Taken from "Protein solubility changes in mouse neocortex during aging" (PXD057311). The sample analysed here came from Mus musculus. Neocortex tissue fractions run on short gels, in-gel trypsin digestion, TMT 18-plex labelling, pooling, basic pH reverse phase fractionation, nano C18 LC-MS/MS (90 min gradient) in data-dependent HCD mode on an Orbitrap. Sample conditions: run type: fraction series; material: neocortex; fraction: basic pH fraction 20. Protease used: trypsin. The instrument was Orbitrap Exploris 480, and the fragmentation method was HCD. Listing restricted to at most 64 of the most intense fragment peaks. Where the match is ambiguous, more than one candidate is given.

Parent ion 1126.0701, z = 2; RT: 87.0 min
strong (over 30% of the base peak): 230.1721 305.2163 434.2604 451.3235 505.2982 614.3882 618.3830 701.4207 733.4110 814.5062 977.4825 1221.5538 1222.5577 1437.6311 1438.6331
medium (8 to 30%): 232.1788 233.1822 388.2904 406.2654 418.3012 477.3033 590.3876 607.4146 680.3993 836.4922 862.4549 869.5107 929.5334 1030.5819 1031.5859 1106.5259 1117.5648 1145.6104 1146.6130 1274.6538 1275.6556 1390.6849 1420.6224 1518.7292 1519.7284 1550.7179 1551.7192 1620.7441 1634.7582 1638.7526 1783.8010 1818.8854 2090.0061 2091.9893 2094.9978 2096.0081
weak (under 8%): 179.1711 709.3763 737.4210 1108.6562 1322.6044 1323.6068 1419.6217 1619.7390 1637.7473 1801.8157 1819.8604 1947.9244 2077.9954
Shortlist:
1. [TMTpro]-EALDEDEDTDISYK[TMTpro] (secure, 99%)
Elemental formula: C84[13C]14H153N17[15N]4O38; Calculated mass: 2250.1036 Da; Precursor error: +9.8 ppm; Intensity explained: 66%; Cleavages seen: 13 of 13; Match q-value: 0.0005; Protein match: Sodium/bile acid cotransporter 4 (Slc10a4, Q3UEZ8); Protein positions: 394-407; Taxon: Mus musculus; Neutral mass: 2250.126 Da; Order not shown by the fragments: none
Matched peaks: {"cleaved tag": 305.2163, "a1": 406.2654, "b1": 434.2604, "y1": 451.3235, "a2": 477.3033, "b2": 505.2982, "a3": 590.3876, "y2": 614.3882, "b3": 618.3830, "y3": 701.4207, "b4": 733.4110, "y4": 814.5062, "b5": 862.4549, "y5": 929.5334, "b6": 977.4825, "y6": 1030.5819, "y6 isotope": 1031.5859, "b7": 1106.5259, "prec-17(2+)": 1117.5648, "y7": 1145.6104, "y7 isotope": 1146.6130, "b8": 1221.5538, "b8 isotope": 1222.5577, "y8": 1274.6538, "b9": 1322.6044, "b9 isotope": 1323.6068, "b10-18": 1419.6217, "b10-18 isotope": 1420.6224, "b10": 1437.6311, "y10": 1518.7292, "b11": 1550.7179, "b12-18": 1619.7390, "b12": 1637.7473}